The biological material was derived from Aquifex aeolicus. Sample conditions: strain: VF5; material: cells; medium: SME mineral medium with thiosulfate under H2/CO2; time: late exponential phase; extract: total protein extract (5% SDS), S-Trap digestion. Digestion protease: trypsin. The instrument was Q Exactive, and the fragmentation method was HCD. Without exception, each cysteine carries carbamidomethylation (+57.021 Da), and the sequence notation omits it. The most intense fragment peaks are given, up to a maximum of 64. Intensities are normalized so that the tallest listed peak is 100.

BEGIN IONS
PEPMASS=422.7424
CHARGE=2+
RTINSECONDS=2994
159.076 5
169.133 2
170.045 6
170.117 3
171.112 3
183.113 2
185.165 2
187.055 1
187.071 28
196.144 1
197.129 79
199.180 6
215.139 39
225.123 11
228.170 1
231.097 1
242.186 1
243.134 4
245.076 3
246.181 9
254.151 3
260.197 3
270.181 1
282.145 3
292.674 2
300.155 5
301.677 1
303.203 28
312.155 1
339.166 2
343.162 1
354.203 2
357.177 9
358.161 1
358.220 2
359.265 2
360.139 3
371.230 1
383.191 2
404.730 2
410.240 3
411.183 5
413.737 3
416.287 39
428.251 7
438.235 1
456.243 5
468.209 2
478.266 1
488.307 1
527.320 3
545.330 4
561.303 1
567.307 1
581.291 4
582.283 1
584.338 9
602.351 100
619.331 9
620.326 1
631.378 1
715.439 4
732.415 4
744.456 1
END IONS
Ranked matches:
#1 EIGELGVK - near certain
Mods: none
Chemical formula: C37H65N9O13
Theoretical neutral mass: 843.4702 Da
Error: +0.1 ppm
Explained intensity: 65%
Bond coverage: 6 of 7
Organism: Aquifex aeolicus
Observed mass: 843.470 Da
Order not fixed by the main ion series: V7-K8
Peaks accounted for: 159.076 is internal GE-CO, 171.112 is internal IG, 187.071 is internal GE, 215.139 is a2, 225.123 is b2-H2O, 228.170 is y2-H2O, 243.134 is b2, 246.181 is y2, 270.181 is internal LGV, 282.145 is b3-H2O, 292.674 is y6-H2O++, 300.155 is b3, 301.677 is y6++, 303.203 is y3, 357.177 is internal GELG, 358.220 is y7++, 411.183 is b4-H2O, 413.737 is precursor-H2O++, 416.287 is y4, 527.320 is y5-H2O, 545.330 is y5, 581.291 is b6-H2O, 584.338 is y6-H2O, 602.351 is y6, 715.439 is y7